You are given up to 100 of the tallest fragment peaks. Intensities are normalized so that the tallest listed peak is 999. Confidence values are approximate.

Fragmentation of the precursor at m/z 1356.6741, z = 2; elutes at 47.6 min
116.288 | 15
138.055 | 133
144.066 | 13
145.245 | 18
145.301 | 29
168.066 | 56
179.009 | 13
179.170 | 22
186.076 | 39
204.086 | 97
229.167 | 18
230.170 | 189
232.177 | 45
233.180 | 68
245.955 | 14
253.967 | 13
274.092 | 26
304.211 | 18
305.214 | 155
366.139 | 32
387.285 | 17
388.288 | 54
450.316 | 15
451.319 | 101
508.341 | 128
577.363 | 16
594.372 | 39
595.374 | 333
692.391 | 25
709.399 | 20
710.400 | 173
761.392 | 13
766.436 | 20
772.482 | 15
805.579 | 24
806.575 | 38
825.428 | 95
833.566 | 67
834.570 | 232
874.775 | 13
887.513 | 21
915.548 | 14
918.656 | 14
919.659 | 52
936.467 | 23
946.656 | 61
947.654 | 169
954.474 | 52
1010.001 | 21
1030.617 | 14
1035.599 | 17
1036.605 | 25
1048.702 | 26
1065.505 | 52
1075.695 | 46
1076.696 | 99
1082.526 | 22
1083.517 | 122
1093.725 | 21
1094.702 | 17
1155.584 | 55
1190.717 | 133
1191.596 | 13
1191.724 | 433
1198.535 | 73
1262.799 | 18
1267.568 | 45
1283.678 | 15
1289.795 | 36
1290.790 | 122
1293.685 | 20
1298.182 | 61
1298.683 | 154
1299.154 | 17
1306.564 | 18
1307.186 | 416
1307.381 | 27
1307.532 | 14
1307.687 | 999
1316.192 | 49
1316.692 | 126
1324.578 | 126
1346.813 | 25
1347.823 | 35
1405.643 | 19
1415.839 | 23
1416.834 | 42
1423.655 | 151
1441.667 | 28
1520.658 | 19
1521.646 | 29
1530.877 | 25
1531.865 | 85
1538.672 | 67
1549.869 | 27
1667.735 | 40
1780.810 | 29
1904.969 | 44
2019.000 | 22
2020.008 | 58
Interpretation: [TMTpro]-PK[TMTpro]IEDVGS[Phospho]DEEDDSGK[TMTpro] (0.99)
Modifications: a TMTpro tag on the N-terminus, a TMTpro tag on K2, phosphorylation on S8 and a TMTpro tag on K16; Mass error: -0.9 ppm; Cleavages seen: 14 of 15; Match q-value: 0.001
Peak identities:
m/z 1307.687: prec-H3PO4²⁺
m/z 1191.724: b5
m/z 595.374: y3
m/z 834.570: b2
m/z 710.400: y4
m/z 947.654: b3
m/z 305.214: tag ion
m/z 1423.655: y11-H3PO4
m/z 508.341: y2
m/z 1324.578: y10-H3PO4
m/z 1083.517: y7
m/z 1290.790: b6
m/z 451.319: y1
m/z 1076.696: b4
m/z 825.428: y5
m/z 1531.865: b9-H3PO4
m/z 1198.535: y8
m/z 1538.672: y12-H3PO4
m/z 2020.008: b13-H3PO4
m/z 919.659: a3
m/z 1065.505: y7-H2O
m/z 954.474: y6
m/z 1267.568: y9-H3PO4
m/z 1904.969: b12-H3PO4
m/z 1416.834: b8-H3PO4
m/z 1667.735: y13-H3PO4
m/z 806.575: a2
m/z 1347.823: b7
m/z 1780.810: y14-H3PO4
m/z 1048.702: a4
m/z 692.391: y4-H2O
m/z 936.467: y6-H2O
m/z 1082.526: b15-H3PO4²⁺
m/z 766.436: b9-H3PO4²⁺
m/z 1262.799: a6
m/z 577.363: y3-H2O

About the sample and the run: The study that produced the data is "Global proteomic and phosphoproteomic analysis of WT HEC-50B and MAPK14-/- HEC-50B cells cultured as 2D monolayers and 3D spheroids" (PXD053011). Species of origin: Homo sapiens. Sample details: strain: HEC-50B; material: cells; time: 12 days culture; extract: phosphopeptides (Fe-NTA enrichment); mixed conditions: wild type and MAPK14 knockout, 2D monolayer and 3D spheroid; fraction: 2. The protein sample was treated with trypsin for digestion. How were the spectra acquired? On Orbitrap Exploris 480, using HCD.